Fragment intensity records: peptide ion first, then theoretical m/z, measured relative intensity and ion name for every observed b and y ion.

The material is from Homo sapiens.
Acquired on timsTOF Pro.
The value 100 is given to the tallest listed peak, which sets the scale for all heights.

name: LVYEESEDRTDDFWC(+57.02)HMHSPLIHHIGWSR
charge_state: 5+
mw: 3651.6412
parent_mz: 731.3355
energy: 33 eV
MZ, I(rel) (%), Ion
446.73, 100, y7(2+)
618.34, 78, y5
854.44, 76, y14(2+)
720.39, 62, y12(2+)
1027.49, 46, y16(2+)
505.25, 44, y4
378.20, 42, y6(2+)
608.34, 41, y10(2+)
755.39, 38, y6
892.45, 31, y7
376.22, 29, b3
505.27, 20, b4
934.45, 14, y15(2+)
//

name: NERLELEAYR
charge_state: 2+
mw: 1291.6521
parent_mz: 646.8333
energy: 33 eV
MZ, I(rel) (%), Ion
884.45, 100, b7
409.22, 82, y3
538.26, 73, y4
780.39, 60, y6
400.19, 55, b3
651.35, 54, y5
893.47, 39, y7
642.32, 38, b5
1118.55, 25, b9
955.48, 8, b8
//

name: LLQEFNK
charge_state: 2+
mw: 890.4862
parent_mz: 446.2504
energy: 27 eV
MZ, I(rel) (%), Ion
355.23, 100, b3
665.33, 83, y5
408.22, 67, y3
537.27, 46, y4
261.16, 38, y2
778.41, 38, y6
227.18, 35, b2
//

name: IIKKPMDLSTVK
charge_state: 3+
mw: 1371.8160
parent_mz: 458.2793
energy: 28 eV
MZ, I(rel) (%), Ion
347.23, 100, y3
890.47, 98, y8
509.78, 89, y9(2+)
662.37, 69, y6
793.41, 69, y7
1018.56, 69, y9
246.18, 67, y2
434.26, 64, y4
711.46, 61, b6
573.83, 59, y10(2+)
547.34, 46, y5
242.19, 42, b4(2+)
//

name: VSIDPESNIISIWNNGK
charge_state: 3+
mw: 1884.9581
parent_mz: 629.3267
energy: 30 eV
MZ, I(rel) (%), Ion
466.25, 100, y8(2+)
736.38, 91, y13(2+)
731.38, 69, y6
818.42, 59, y7
432.22, 53, y4
931.50, 42, y8
955.47, 37, b9
842.39, 31, b8
//

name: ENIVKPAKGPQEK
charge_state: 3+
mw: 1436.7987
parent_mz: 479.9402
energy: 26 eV
MZ, I(rel) (%), Ion
581.83, 100, b11(2+)
427.74, 63, y8(2+)
501.27, 50, y4
558.29, 39, y5
854.47, 29, y8
686.38, 24, y6
654.89, 4, y12(2+)
1194.72, 4, y11
//

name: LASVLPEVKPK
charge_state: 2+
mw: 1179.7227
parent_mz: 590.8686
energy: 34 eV
MZ, I(rel) (%), Ion
697.42, 100, y6
371.23, 78, b4
471.33, 69, y4
810.51, 64, y7
710.41, 60, b7
272.16, 50, b3
909.58, 41, y8
484.31, 40, b5
1067.65, 39, y10
996.61, 30, y9
//

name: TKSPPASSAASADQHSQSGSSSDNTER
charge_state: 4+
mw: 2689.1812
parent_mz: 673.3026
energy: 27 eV
MZ, I(rel) (%), Ion
669.36, 100, b7
808.34, 96, y7
696.29, 90, y13(2+)
762.36, 88, b16(2+)
414.22, 85, b9(2+)
898.41, 80, b19(2+)
291.67, 76, b6(2+)
896.87, 74, y17(2+)
941.93, 73, b20(2+)
449.74, 71, b10(2+)
586.28, 70, b13(2+)
519.25, 67, y4
448.19, 65, y8(2+)
634.28, 64, y5
853.35, 64, y16(2+)
405.21, 63, y3
1138.98, 62, y23(2+)
932.39, 62, y18(2+)
721.31, 61, y6
869.90, 61, b18(2+)
511.29, 60, b5
895.38, 57, y8
493.25, 57, b11(2+)
378.70, 56, b8(2+)
520.22, 54, y10(2+)
827.43, 45, b9
1039.43, 44, y10
756.39, 43, b8
1011.42, 43, y20(2+)
582.32, 41, b6
985.49, 40, b11
967.91, 38, y19(2+)
760.32, 35, y14(2+)
414.23, 34, b4
898.46, 29, b10
952.40, 24, y9
817.84, 21, y15(2+)
1171.56, 20, b13
//

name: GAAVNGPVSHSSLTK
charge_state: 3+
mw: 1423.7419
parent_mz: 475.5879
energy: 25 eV
MZ, I(rel) (%), Ion
478.26, 100, y9(2+)
648.85, 58, y13(2+)
448.28, 50, y4
563.80, 34, y11(2+)
506.77, 33, y10(2+)
613.33, 30, y12(2+)
535.31, 24, y5
413.21, 24, b5
858.47, 23, y8
1012.54, 22, y10
672.37, 21, y6
759.40, 18, y7
955.52, 18, y9
1126.59, 3, y11
//

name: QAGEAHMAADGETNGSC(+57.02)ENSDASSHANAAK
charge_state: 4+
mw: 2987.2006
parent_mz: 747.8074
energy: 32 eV
MZ, I(rel) (%), Ion
803.33, 100, y16(2+)
731.30, 92, y14(2+)
586.77, 81, y12(2+)
856.43, 69, y9
860.35, 67, y17(2+)
785.39, 65, y8
971.45, 64, y10
725.30, 60, b7
698.36, 57, y7
474.27, 49, y5
910.88, 37, y18(2+)
867.38, 35, b9
1132.46, 11, y23(2+)
//

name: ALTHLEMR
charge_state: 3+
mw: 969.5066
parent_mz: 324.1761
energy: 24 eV
MZ, I(rel) (%), Ion
343.18, 100, y5(2+)
548.29, 62, y4
435.20, 49, y3
306.16, 48, y2
786.39, 46, y6
685.35, 21, y5
//

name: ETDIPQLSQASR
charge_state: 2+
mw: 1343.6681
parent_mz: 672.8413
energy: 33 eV
MZ, I(rel) (%), Ion
886.47, 100, y8
346.12, 89, b3
548.28, 42, y5
459.21, 26, b4
661.36, 26, y6
231.10, 23, b2
1114.59, 22, y10
797.40, 20, b7
789.42, 18, y7
999.56, 15, y9
461.25, 14, y4
//